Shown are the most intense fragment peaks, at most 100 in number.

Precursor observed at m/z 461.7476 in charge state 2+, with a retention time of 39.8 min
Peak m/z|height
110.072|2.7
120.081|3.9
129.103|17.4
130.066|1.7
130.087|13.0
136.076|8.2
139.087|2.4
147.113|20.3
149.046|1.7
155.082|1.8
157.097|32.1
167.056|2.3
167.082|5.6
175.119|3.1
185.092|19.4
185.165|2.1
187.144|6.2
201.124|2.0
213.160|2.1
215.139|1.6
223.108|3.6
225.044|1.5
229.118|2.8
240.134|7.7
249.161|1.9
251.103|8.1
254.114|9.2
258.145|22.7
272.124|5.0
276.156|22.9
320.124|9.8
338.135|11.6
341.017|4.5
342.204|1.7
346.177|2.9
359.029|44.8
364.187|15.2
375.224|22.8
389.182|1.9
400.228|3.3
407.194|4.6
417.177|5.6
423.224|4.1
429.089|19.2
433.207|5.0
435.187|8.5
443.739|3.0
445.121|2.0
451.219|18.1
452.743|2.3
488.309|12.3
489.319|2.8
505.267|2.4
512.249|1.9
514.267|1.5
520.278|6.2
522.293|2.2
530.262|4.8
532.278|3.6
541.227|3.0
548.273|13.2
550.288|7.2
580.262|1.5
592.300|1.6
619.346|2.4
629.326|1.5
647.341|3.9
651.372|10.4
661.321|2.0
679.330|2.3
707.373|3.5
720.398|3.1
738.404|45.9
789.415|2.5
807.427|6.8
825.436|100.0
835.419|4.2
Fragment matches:
147.11  y1
276.16  y2
375.22  y3
488.31  y4
651.37  y5
738.40  y6
825.44  y7
185.09  b2
272.12  b3
435.19  b4
548.27  b5
647.34  b6
129.10  y1-H2O
130.09  y1-NH3
258.15  y2-H2O
720.40  y6-H2O
807.43  y7-H2O
167.08  b2-H2O
254.11  b3-H2O
417.18  b4-H2O
530.26  b5-H2O
629.33  b6-H2O
157.10  a2
407.19  a4
520.28  a5
619.35  a6
452.74  prec-H2O++
185.17  LV-CO internal
201.12  VE-CO internal
213.16  LV internal
223.11  SY-CO internal
229.12  VE internal
251.10  SY internal
320.12  SSY-H2O internal
338.14  SSY internal
342.20  LVE internal
346.18  SYL-H2O internal
364.19  SYL internal
451.22  SSYL internal
505.27  YLVE internal
136.08  Y immonium
Candidate peptides:
  PSSYLVEK - 99%
Mods: none | Elemental formula: C42H67N9O14 | Share of listed intensity explained: 76% | Bonds covered: 7 of 7 | Protein match: Tyrosine-protein kinase ITK/TSK (ITK, Q08881) | Organism: Homo sapiens | Measured neutral mass: 921.481 Da | Order not fixed by the main ion series: none

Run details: Sample from Homo sapiens. The technique used to fragment the peptides was HCD.